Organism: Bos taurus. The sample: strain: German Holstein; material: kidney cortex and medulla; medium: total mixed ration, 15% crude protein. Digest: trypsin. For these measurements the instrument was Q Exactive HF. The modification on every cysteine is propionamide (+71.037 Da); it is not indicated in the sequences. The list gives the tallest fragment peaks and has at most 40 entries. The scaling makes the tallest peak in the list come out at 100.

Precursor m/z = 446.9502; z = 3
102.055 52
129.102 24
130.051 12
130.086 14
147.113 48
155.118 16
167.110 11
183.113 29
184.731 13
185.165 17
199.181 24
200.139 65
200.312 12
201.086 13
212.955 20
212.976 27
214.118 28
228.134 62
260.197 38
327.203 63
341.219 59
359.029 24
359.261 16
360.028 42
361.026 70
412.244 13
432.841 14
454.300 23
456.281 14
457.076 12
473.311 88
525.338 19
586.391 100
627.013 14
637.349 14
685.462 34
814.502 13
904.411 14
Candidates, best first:
* NLLLAEVINVIK, very high
Mods: none
Chemical formula: C62H111N15O17
Monoisotopic mass: 1337.8282 Da
Precursor error: +0.4 ppm
Backbone bonds with an ion: 10 of 11
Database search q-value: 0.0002
Source protein: 4-aminobutyrate aminotransferase, mitochondrial (ABAT, F1MFB7)
Protein positions: 400-411
Observed mass: 1337.829 Da
Fragment ions:
102.055 52 imm E
129.102 24 y1-H2O
130.051 12 none
130.086 14 y1-NH3
147.113 48 y1
155.118 16 none
167.110 11 none
183.113 29 none
184.731 13 none
185.165 17 none
199.181 24 none
200.139 65 a2
200.312 12 none
201.086 13 internal-AE
212.955 20 none
212.976 27 none
214.118 28 internal-NV
228.134 62 b2
260.197 38 y2
327.203 63 internal-VIN
341.219 59 b3
359.029 24 none
359.261 16 y3
360.028 42 none
361.026 70 none
412.244 13 none
432.841 14 none
454.300 23 b4
456.281 14 y4-NH3
457.076 12 none
473.311 88 y4
525.338 19 b5
586.391 100 y5
627.013 14 none
637.349 14 b6-NH3
685.462 34 y6
814.502 13 y7
904.411 14 none